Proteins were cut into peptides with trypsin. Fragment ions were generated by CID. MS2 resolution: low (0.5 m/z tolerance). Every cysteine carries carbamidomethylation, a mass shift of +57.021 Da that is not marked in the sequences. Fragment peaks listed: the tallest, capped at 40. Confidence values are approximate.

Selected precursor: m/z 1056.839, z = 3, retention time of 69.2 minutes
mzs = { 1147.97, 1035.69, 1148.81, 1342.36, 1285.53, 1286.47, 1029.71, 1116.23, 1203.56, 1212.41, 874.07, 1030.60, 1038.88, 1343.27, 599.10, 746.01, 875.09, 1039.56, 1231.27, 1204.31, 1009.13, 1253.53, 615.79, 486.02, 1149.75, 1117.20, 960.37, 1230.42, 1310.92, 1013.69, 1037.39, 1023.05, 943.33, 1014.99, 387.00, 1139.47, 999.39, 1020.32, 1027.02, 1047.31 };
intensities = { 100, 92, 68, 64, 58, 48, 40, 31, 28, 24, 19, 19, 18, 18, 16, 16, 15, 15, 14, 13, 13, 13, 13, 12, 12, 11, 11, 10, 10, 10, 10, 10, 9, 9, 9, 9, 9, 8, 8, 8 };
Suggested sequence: CPEVLFQPSLIGM(+15.99)EAAGIHETTYNSIM(+15.99)K [65%]; or CPEVLFQPSIIGM(+15.99)EAAGIHETTYNSIM(+15.99)K [25%]
I/L variants: identical fragment masses.
Annotation under the best match: 387.00: b3; 486.02: b4; 599.10: b5; 746.01: b6; 874.07: b7; 943.33: y17²⁺ or a8; 999.39: y18²⁺; 1147.97: y21²⁺; 1212.41: y22²⁺; 1285.53: y23²⁺; 1342.36: y24²⁺